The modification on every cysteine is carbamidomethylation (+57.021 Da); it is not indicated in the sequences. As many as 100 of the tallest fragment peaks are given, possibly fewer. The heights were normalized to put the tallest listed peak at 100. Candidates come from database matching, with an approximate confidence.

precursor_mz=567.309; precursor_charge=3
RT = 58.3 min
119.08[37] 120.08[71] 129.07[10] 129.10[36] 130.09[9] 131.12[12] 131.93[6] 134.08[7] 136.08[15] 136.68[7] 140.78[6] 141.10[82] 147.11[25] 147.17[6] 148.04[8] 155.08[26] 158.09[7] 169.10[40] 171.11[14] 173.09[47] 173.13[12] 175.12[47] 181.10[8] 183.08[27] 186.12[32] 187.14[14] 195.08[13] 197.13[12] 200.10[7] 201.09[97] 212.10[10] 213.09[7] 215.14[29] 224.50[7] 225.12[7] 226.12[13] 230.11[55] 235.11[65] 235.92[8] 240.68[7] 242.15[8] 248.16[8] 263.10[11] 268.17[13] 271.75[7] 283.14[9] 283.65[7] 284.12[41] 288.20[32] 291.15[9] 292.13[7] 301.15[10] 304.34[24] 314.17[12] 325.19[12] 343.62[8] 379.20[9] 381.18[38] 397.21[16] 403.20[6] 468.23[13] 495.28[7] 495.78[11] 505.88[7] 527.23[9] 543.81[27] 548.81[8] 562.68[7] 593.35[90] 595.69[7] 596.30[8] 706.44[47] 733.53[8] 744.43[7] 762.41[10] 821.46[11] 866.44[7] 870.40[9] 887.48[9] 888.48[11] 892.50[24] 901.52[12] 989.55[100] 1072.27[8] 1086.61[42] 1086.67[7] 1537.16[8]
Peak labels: y1 (175.12), y2 (288.20), y5 (593.35), y6 (706.44), y7 (821.46), y8 (892.50), y9 (989.55), y9^2 (495.28), y10 (1086.61), y10^2 (543.81), b2 (201.09), b3 (314.17), y1-17 (158.09), b2-18 (183.08), b4-18 (397.21), a2 (173.09), internal TQA-18 (283.14), internal PAD (284.12), internal TQA (301.15), internal PPAD (381.18)
ID: EAITQAPPADLPHALR
Estimated confidence: secure, 99%
PTMs: none | Molecular formula: C75H122N22O23 | Intensity explained: 42% | Cleavages seen: 10 of 15 | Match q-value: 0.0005 | Measured neutral mass: 1698.905 Da | Residues the ladder does not order: E1-A2, T4-A6, P12-A14

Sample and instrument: For digestion, trypsin was used. Spectra from Q Exactive.